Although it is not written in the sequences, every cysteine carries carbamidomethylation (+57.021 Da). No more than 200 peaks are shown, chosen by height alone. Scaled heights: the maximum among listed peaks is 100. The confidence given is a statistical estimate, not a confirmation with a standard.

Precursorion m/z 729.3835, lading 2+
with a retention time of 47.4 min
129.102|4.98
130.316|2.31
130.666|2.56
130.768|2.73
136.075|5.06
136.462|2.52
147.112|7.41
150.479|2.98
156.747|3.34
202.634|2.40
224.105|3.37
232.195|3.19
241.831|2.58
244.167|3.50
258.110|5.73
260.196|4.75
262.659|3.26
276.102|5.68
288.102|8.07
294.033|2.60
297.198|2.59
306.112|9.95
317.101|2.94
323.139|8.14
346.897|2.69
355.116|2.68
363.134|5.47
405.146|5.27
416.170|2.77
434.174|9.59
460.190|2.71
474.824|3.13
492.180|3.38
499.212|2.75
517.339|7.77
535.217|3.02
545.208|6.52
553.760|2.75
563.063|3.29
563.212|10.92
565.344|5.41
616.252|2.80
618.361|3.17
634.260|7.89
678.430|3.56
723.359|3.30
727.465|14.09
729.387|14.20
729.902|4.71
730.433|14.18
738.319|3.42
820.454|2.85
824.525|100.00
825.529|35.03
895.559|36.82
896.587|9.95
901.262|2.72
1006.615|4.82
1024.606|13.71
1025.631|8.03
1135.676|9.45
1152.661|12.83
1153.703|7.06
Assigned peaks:
147.112 y1
260.196 y2
517.339 y5
727.465 y7
824.525 y8
895.559 y9
1024.606 y10
1152.661 y11
306.112 b3
434.174 b4
563.212 b5
634.260 b6
129.102 y1-H2O
288.102 b3-H2O
499.212 b5-CH4SO
545.208 b5-H2O
535.217 a5
729.387 prec++
258.110 int QE
276.102 int M(+15.99)Q
363.134 int SM(+15.99)Q
405.146 int M(+15.99)QE
825.529 y8 isotope
First choice: ASM(+15.99)QEAPPLGSLLK (prob. 99%)
Calculated mass: 1456.7596 Da
Precursor neutral mass: 1456.752 Da
Residues whose order the peaks leave open: A1-M3, P8-L9, G10-L12

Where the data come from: Material from Homo sapiens was analysed. Proteolytic enzyme: trypsin. Fragmentation = HCD.